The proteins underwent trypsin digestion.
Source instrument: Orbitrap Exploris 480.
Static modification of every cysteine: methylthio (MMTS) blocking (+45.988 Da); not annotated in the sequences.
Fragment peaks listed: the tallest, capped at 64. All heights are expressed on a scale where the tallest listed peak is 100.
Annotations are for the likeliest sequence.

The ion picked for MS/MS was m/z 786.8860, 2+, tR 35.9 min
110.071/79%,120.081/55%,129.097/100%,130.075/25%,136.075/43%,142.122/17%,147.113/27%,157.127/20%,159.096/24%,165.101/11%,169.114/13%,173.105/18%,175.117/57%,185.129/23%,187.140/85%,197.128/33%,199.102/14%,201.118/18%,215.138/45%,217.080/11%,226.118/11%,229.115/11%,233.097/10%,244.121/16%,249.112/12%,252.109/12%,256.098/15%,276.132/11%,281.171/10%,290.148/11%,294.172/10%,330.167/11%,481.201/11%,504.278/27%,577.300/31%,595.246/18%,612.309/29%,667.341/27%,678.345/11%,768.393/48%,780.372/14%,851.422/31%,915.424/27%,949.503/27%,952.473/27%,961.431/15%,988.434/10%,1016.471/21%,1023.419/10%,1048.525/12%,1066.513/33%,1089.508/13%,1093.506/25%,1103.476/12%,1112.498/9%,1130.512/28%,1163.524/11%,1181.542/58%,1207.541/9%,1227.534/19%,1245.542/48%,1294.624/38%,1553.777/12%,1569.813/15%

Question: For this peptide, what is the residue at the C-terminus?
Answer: Arginine, R.

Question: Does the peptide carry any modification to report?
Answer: Yep: oxidation on M7.

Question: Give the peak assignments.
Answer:
ion	m/z
y1	175.117
y2	290.148
y4	504.278
y5	667.341
y6	768.393
y7	915.424
y8	1016.471
y9	1130.512
y10	1245.542
b2	215.138
y7-CH4SO	851.422
y8-CH4SO	952.473
y9-CH4SO	1066.513
y9-H2O	1112.498
y10-CH4SO	1181.542
y10-H2O	1227.534
y11-CH4SO	1294.624
b2-H2O	197.128
TLD internal	330.167
imm. Y	136.075

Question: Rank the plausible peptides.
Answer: ITLDNTM[+15.9949]TYTLDR
Match probability: 0.99
Lower-ranked matches: none found

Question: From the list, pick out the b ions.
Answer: b2.

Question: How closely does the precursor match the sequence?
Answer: The error is +4.7 ppm relative to the theoretical m/z of 786.8823.

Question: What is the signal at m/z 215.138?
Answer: m/z 215.138 represents b2, namely the first 2 residues (IT), charge 1+.

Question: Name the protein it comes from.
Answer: Galectin-3-binding protein (EOD39_0799, A0A662Z0F7, Acipenser ruthenus), residues 124 to 136.